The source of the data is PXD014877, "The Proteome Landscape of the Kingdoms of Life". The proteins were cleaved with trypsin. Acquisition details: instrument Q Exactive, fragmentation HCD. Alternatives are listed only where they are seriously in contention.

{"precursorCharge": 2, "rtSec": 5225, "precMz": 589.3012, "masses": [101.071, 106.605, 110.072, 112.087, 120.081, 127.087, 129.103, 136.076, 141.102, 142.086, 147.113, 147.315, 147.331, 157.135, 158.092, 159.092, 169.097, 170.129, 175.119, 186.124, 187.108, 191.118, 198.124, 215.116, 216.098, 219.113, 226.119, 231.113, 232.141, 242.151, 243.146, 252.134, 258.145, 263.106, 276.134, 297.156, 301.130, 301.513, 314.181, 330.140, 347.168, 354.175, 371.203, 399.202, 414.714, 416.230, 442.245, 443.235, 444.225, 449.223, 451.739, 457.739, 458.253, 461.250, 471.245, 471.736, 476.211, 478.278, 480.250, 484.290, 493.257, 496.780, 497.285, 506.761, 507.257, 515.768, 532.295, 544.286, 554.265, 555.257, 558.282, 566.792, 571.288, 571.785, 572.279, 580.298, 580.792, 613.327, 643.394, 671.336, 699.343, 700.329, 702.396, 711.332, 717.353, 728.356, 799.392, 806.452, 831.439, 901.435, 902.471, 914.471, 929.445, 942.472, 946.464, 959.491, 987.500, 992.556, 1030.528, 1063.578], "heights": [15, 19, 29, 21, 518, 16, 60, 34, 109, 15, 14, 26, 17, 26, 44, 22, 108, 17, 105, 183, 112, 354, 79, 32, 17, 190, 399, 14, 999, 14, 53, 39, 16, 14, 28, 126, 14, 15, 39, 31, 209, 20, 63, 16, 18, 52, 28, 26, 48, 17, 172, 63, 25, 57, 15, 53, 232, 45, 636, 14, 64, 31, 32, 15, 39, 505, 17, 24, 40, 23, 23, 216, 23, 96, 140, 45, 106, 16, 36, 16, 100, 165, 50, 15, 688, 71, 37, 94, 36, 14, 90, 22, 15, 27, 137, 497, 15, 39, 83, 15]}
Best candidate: FAGK[+57.0215]QLEDGR, probability 90%
Mods: carbamidomethylation on K4 | Chemical formula: C50H80N16O17 | Theoretical neutral mass: 1176.5887 Da | Precursor mass error: -0.8 ppm | Explained intensity: 71% | Residues the ladder does not order: Q5-L6
Interpreted peaks: y1 at 175.119, y2 at 232.141, y3 at 347.168, y4 at 476.211, y6 at 717.353, y7 at 902.471, y7++ at 451.739, y8 at 959.491, y8++ at 480.250, y9 at 1030.528, y9++ at 515.768, b2 at 219.113, b3 at 276.134, b4 at 461.250, b6 at 702.396, b7 at 831.439, b8 at 946.464, y1-NH3 at 158.092, y2-NH3 at 215.116, y3-NH3 at 330.140, y6-H2O at 699.343, y6-NH3 at 700.329, y8-NH3 at 942.472, y8-H2O++ at 471.245, y8-NH3++ at 471.736, y9-H2O++ at 506.761, y9-NH3++ at 507.257, b4-NH3 at 444.225, b5-NH3 at 572.279, b8-NH3 at 929.445, a2 at 191.118, precursor-H2O++ at 580.298, precursor-NH3++ at 580.792, int. QL at 242.151, int. GK[+57.0215] at 243.146, int. K[+57.0215]Q at 314.181, int. GK[+57.0215]Q at 371.203, int. AGK[+57.0215]Q at 442.245, int. GK[+57.0215]QL at 484.290, imm. Q at 101.071, imm. R-NH3 at 112.087, imm. F at 120.081